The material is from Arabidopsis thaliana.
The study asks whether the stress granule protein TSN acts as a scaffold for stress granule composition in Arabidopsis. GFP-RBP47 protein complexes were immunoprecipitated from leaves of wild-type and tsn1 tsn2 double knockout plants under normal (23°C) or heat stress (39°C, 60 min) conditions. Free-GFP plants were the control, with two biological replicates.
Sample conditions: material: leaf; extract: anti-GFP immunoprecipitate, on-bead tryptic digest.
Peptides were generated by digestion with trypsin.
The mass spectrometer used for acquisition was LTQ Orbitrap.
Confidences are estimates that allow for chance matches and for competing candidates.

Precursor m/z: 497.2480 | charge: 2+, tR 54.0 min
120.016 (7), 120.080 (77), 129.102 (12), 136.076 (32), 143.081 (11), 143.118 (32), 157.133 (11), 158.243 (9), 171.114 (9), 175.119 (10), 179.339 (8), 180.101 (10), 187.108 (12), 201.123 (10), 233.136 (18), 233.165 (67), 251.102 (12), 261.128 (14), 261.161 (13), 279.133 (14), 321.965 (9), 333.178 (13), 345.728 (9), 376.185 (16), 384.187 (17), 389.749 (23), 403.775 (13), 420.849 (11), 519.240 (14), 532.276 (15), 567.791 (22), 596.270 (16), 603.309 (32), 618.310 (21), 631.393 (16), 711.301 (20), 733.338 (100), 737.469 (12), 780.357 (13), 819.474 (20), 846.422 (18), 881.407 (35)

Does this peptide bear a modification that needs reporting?
Modifications to report: none.

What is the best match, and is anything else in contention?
{"FLVDEENK": "85%", "FLDVEENK": "5%"}

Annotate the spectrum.
519.240 (y4+), 846.422 (y7+), 261.161 (b2+), 733.338 (b6+), 129.102 (y1-H2O+), 233.165 (a2+), 120.080 (F immonium)

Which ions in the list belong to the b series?
b2 and b6.